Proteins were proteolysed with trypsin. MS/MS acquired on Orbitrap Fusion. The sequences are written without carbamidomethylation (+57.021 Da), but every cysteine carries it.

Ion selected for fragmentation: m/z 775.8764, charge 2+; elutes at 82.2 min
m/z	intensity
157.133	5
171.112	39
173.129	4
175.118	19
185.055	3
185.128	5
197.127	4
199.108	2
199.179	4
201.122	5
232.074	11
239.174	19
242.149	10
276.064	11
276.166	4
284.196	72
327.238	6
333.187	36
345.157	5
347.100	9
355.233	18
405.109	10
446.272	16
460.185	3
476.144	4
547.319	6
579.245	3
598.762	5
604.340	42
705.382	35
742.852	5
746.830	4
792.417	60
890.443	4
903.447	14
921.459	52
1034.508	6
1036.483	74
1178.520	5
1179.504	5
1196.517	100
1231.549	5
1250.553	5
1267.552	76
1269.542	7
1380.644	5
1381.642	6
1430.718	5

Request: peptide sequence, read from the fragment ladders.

Given a precursor m/z of 775.8764 and a charge of 2+, the neutral mass equals 1549.738 Da.

The y series is read from the C-terminus and starts from water plus a proton (19.018):
y1 175.118: +156.100 = R
y2 276.166: +101.048 = T
y3 333.187: +57.021 = G
y4 446.272: +113.085 = L/I
y5 547.319: +101.047 = T
y6 604.340: +57.021 = G
y7 705.382: +101.042 = T
y8 792.417: +87.035 = S
y9 921.459: +129.042 = E
y10 1036.483: +115.024 = D
y11 1196.517: +160.034 = C(+57.02)
y12 1267.552: +71.035 = A
y13 1380.644: +113.092 = L/I
What remains between the final y ion and the whole peptide (MH+)? 170.10 = possibly A + V, or G + L/I (order not shown)

b series, read from the N-terminus, beginning at a proton (1.007):
b2 171.112: +170.105 = possibly A + V, or G + L/I (order not shown)
b3 284.196: +113.084 = L/I
b4 355.233: +71.037 = A

Together the steps give [170.105]LACDESTGTLGTR, with each open stretch written as its mass. Read L as L or I.

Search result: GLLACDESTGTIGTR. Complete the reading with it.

170.105 = GL (calculated 170.106)
The whole peptide comes to 1549.741 Da, against 1549.738 measured.

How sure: very high
Peak annotations: 1196.517 -> y11, 1267.552 -> y12, 1036.483 -> y10, 284.196 -> b3, 792.417 -> y8, 921.459 -> y9, 604.340 -> y6, 171.112 -> b2, 333.187 -> y3, 705.382 -> y7, 175.118 -> y1, 355.233 -> b4, 446.272 -> y4, 903.447 -> y9-H2O, 276.064 -> int CD, 232.074 -> int AC, 405.109 -> int CDE, 347.100 -> int ACD, 327.238 -> a4, 547.319 -> y5, 1381.642 -> y13 isotope, 1380.644 -> y13, 185.128 -> int LA, 598.762 -> y11++, 345.157 -> int LAC, 157.133 -> int LA-CO, 476.144 -> int ACDE, 276.166 -> y2, 460.185 -> int LACD